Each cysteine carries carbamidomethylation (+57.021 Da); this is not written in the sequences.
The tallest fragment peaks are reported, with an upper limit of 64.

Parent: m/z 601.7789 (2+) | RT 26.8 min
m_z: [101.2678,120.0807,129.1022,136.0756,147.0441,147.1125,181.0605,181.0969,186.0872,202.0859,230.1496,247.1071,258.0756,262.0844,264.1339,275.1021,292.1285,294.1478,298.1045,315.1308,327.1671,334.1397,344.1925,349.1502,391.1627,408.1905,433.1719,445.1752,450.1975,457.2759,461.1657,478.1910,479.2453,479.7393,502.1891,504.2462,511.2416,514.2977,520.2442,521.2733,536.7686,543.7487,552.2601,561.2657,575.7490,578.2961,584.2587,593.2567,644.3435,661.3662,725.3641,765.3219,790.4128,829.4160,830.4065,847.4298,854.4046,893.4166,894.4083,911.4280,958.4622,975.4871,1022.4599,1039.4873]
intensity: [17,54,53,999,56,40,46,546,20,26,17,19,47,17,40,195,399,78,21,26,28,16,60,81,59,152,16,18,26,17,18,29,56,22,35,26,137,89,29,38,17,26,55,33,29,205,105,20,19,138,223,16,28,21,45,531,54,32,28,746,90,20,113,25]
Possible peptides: {"YQGEFGLNM(ox)K": "99%"}
PTMs: oxidation on M9 | Intensity explained: 78% | Order not shown by the fragments: none
Fragment ions: y1 at 147.11 | y2 at 294.15 | y3 at 408.19 | y4 at 521.27 | y5 at 578.30 | y6 at 725.36 | y7 at 854.40 | y8 at 911.43 | y9 at 1039.49 | y9++ at 520.24 | b2 at 292.13 | b3 at 349.15 | b4 at 478.19 | y1-H2O at 129.10 | y2-CH4SO at 230.15 | y3-CH4SO at 344.19 | y3-NH3 at 391.16 | y4-CH4SO at 457.28 | y4-NH3 at 504.25 | y5-CH4SO at 514.30 | y5-NH3 at 561.27 | y6-CH4SO at 661.37 | y7-CH4SO at 790.41 | y8-CH4SO at 847.43 | y8-H2O at 893.42 | y8-NH3 at 894.41 | y9-CH4SO at 975.49 | y9-NH3 at 1022.46 | y9-H2O++ at 511.24 | b2-NH3 at 275.10 | b4-NH3 at 461.17 | a2 at 264.13 | a4 at 450.20 | int(QG) at 186.09 | int(NM(ox)) at 262.08 | int(QGE) at 315.13 | int(GEF) at 334.14 | imm. F at 120.08 | imm. Y at 136.08

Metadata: The sample: run type: standard; material: synthetic tryptic peptide pool. Spectra were acquired by HCD fragmentation; the instrument was Orbitrap Fusion ETD. No biological sample was used; the peptides were synthesised.